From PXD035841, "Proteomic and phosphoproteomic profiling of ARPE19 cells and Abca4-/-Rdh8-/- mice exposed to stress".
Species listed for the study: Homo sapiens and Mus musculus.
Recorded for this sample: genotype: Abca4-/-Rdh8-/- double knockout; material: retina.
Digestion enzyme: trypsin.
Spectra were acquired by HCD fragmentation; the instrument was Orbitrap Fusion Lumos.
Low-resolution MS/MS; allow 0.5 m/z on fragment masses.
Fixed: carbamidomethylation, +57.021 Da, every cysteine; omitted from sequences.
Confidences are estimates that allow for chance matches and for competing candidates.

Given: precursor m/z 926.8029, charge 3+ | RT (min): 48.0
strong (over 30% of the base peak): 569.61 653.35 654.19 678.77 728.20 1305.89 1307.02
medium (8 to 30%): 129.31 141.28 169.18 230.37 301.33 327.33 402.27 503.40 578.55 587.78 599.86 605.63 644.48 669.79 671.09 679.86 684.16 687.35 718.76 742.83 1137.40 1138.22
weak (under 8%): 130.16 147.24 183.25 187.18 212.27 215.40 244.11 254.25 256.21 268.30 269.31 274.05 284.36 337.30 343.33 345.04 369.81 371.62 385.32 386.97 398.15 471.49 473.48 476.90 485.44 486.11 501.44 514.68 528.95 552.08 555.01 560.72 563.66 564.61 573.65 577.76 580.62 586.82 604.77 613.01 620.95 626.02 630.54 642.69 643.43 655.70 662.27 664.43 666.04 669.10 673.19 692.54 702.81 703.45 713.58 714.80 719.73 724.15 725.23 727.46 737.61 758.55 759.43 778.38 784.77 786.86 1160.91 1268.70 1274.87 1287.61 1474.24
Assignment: TKGDTPASAAGDTLSVPAPAVQHEDTIK with an M+1 precursor (prob. 90%)
PTMs: none
Formula: C118H193N33O44
Theoretical neutral mass: 2776.3879 Da
Intensity explained: 42%
Bond coverage: 8 of 27
Measured neutral mass: 2777.387 Da (M+1 peak)
Residues the ladder does not order: T1-K2, G3-D4, P6-S8, A9-S15, P17-H23, E24-I27
Marked peaks: y(1)-H2O+ at 129.31, y(1)+ at 147.24, b(2)-H2O+ at 212.27, b(2)+ at 230.37, b(7)-H2O++ at 327.33, y(3)-H2O+ at 343.33, b(4)-NH3+ at 385.32, b(4)+ at 402.27, b(5)+ at 503.40, y(16)+++ or y(10)++ at 569.61, b(13)-H2O++ at 578.55, y(5)+ at 605.63, y(12)++ or b(7)-H2O+ at 653.35, b(15)-H2O++ at 678.77, b(15)++ at 687.35, b(16)-H2O++ at 728.20, b(8)+ at 758.55, y(23)++ at 1138.22, y(26)++ at 1274.87, y(12)+ at 1305.89